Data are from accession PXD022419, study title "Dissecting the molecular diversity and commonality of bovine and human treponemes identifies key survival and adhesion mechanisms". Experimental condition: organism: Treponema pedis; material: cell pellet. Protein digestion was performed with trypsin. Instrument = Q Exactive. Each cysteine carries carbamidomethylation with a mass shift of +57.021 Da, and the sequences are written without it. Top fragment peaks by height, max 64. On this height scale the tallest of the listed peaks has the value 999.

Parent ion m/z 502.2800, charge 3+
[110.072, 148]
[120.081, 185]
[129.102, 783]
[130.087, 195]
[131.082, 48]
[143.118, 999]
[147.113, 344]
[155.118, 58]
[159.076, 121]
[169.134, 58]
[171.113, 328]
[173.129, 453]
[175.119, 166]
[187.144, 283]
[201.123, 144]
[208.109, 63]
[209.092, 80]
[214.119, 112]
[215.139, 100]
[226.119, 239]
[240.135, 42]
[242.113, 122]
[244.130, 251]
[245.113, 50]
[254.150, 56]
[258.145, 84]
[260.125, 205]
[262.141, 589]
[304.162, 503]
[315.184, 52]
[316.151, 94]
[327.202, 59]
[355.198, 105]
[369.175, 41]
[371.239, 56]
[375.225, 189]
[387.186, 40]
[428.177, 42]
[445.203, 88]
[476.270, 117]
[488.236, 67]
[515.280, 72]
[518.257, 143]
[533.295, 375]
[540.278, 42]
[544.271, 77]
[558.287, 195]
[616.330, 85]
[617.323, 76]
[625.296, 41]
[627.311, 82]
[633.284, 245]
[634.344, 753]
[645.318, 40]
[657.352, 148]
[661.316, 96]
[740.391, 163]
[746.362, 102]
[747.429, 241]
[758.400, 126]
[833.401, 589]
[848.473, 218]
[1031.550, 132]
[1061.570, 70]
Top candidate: ISDKNVTITGTIDK
Estimated probability: 99%
Mods: none; Elemental formula: C64H113N17O24; Calculated monoisotopic mass: 1503.8144 Da; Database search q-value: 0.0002; From protein: Lipoprotein (TPE_1566, S6A443); Position in protein: 93-106; Neutral mass: 1503.818 Da; Residues whose order the peaks leave open: I1-S2
Assigned peaks: 129.10 y1-H2O, 130.09 y1-NH3, 131.08 TG-CO internal, 147.11 y1, 159.08 TG internal, 173.13 a2, 187.14 TI-CO internal, 201.12 b2, 214.12 NV internal, 215.14 TI internal, 242.11 TGT-H2O internal, 244.13 y2-H2O, 245.11 y2-NH3, 258.15 y5-H2O²⁺, 260.13 TGT internal, 262.14 y2, 316.15 b3, 375.23 y3, 387.19 GTID internal, 445.20 SDKN internal, 476.27 y4, 515.28 b10²⁺, 533.30 y5, 540.28 b5-H2O, 558.29 b5, 616.33 y6-H2O, 617.32 y6-NH3, 634.34 y6, 657.35 b6, 740.39 b7-H2O, 747.43 y7, 758.40 b7, 848.47 y8, 1061.57 y10